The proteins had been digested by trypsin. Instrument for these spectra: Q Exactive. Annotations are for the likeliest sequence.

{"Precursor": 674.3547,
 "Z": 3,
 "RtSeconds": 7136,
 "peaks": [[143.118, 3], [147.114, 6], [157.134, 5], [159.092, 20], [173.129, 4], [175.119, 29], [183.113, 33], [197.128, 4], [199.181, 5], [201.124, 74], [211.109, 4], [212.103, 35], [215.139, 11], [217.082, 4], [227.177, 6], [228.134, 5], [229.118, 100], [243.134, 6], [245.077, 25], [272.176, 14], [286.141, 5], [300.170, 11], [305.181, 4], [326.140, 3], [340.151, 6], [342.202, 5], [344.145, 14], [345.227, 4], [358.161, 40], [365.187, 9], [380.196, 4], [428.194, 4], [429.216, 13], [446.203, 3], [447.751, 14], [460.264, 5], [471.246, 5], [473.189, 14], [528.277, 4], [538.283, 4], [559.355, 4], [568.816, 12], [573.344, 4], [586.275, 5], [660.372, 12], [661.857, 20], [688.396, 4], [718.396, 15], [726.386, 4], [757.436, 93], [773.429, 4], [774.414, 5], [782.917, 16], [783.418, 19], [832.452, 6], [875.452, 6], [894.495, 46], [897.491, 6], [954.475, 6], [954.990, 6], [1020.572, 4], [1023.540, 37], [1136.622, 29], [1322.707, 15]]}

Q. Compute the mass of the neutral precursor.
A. 2020.042 Da [(m/z − 1.00728) × 3].

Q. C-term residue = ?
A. Arginine (R).

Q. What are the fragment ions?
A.
159.092 → imm W
175.119 → y1
201.124 → a2
211.109 → b2-H2O
215.139 → internal EL-CO
217.082 → internal DE-CO
229.118 → b2
243.134 → internal EL
245.077 → internal DE
272.176 → internal LW-CO
300.170 → internal LW
340.151 → b3-H2O
342.202 → internal VEL
344.145 → internal DEV
358.161 → b3
380.196 → internal LEH
429.216 → internal ELW
447.751 → y7²⁺
460.264 → y3
471.246 → internal EVEL
473.189 → internal DEVE
568.816 → y9²⁺
586.275 → b5
661.857 → y10²⁺
718.396 → y11²⁺
757.436 → y6
782.917 → y12²⁺
783.418 → y12²⁺ 13C
832.452 → y13²⁺
894.495 → y7
1023.540 → y8
1136.622 → y9
1322.707 → y10

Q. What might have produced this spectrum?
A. LDEVELWLEHPSLWVR
Certainty: high
Other candidates: nothing close

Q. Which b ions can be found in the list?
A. b2, b3 and b5.